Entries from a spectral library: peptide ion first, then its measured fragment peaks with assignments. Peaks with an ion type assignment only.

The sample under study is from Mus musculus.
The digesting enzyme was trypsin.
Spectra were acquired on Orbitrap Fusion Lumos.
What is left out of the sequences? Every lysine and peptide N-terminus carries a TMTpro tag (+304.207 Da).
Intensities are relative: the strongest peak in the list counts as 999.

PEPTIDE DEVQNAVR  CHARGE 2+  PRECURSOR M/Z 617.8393
[175.118, 923] y1
[274.186, 141] y2
[305.213, 484] cleaved tag
[345.224, 144] y3
[420.239, 326] b1
[549.281, 434] b2
[648.350, 451] b3
[686.391, 407] y6
[776.409, 375] b4
[815.432, 999] y7
[890.448, 278] b5
[961.489, 216] b6
How sure: secure

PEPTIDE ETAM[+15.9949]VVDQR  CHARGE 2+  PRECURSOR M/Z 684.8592
[175.118, 108] y1
[286.150, 87] y2-NH3
[303.177, 999] y2
[305.214, 188] cleaved tag
[434.257, 82] b1
[535.303, 62] b2
[606.341, 80] b3
[689.375, 69] b4-CH4SO
[753.379, 51] b4
[788.447, 55] b5-CH4SO
[1002.541, 71] b7-CH4SO
How sure: secure

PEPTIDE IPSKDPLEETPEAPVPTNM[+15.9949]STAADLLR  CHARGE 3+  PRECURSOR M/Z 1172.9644
[175.119, 125] y1
[199.108, 62] int(TP)
[227.102, 114] int(PE)
[298.139, 131] int(PEA)
[305.214, 316] cleaved tag
[390.303, 376] a1
[401.287, 360] y3
[418.298, 999] b1
[516.314, 57] y4
[658.388, 115] y6
[680.428, 130] b7++
[732.420, 399] int(PSKD)
[759.437, 82] y7
[1149.710, 840] b5
[1241.647, 616] y12-CH4SO
[1305.643, 325] y12
[1437.767, 471] y14-CH4SO
[1488.891, 218] b8
[1501.772, 88] y14
[1508.801, 155] y15-CH4SO
[1617.930, 170] b9
[1700.968, 118] b10-H2O
[1718.978, 211] b10
[1734.896, 236] y17-CH4SO
[1945.068, 77] b12
[2016.108, 89] b13
How sure: secure

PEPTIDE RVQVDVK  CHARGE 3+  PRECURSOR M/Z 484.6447
[305.214, 169] cleaved tag
[451.319, 415] y1
[543.356, 157] b2-NH3
[550.387, 277] y2
[560.383, 56] b2
[665.415, 146] y3
[671.415, 152] b3-NH3
[885.510, 140] b5-NH3
[902.536, 999] b5
[1001.604, 125] b6
How sure: secure

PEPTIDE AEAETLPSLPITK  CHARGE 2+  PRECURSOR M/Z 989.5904
[305.214, 161] cleaved tag
[348.256, 79] a1
[376.251, 234] b1
[395.228, 34] int(PSLP)
[451.319, 346] y1
[477.298, 47] a2
[505.293, 279] b2
[548.335, 41] a3
[552.366, 381] y2
[576.330, 212] b3
[665.452, 39] y3
[677.378, 57] a4
[705.373, 409] b4
[762.504, 999] y4
[778.427, 67] a5
[788.410, 255] b5-H2O
[806.420, 684] b5
[875.587, 133] y5
[891.510, 142] a6
[901.495, 323] b6-H2O
[919.504, 647] b6
[962.617, 48] y6
[1041.663, 36] y7-H2O
[1059.672, 675] y7
[1085.579, 89] b8-H2O
[1103.590, 128] b8
[1172.760, 45] y8
[1188.675, 40] a9
[1198.663, 115] b9-H2O
[1216.673, 78] b9
[1273.803, 48] y9
How sure: secure